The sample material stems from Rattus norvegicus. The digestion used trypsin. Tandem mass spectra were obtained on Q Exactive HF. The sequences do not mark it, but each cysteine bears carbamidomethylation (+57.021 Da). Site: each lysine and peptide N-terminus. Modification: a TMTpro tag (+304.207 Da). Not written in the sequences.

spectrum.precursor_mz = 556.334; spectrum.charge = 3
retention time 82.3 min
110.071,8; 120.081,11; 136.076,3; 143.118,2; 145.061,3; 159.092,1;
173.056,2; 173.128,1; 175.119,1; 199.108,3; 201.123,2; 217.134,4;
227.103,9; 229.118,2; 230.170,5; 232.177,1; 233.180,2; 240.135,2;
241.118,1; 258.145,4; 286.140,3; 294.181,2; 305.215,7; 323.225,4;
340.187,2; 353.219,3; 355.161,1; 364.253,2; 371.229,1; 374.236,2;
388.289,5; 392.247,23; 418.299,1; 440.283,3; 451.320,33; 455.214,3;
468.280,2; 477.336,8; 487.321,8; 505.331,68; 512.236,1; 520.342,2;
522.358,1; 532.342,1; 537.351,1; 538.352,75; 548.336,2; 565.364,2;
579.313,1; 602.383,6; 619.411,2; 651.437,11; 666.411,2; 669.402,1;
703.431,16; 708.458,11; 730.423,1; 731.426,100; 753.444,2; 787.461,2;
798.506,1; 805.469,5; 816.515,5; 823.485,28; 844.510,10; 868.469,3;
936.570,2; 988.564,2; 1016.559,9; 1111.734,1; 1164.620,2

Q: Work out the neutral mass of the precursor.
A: 1665.980 Da = 3 × (m/z − 1.00728).

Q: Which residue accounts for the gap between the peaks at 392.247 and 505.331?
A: The peaks are 113.084 apart, matching leucine or isoleucine (L/I) with residue mass 113.084.

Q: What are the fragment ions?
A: 451.320: y1 +K, 538.352: y2 +S, 651.437: y3 +L, 708.458: y4 +G, 823.485: y5 +D, 936.570: y6 +I, 392.247: b1 +S, 505.331: b2 +L, 602.383: b3 +P, 731.426: b4 +E, 844.510: b5 +I, 1016.559: b7 +DG, 520.342: y2-H2O, 805.469: y5-H2O, 487.321: b2-H2O, 364.253: a1, 477.336: a2, 703.431: a4, 816.515: a5, 988.564: a7, 145.061: internal DG-CO, 173.056: internal DG, 173.128: internal LS-CO, 199.108: internal PE-CO, 201.123: internal LS, 227.103: internal PE, 229.118: internal ID, 240.135: internal GLS-H2O, 258.145: internal GLS, 286.140: internal IDG, 340.187: internal LPE, 455.214: internal PEID, 512.236: internal PEIDG, 305.215: cleaved tag

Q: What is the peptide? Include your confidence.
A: SLPEIDGLSK
Certainty: 0.99

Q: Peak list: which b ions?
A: b1, b2, b3, b4, b5 and b7.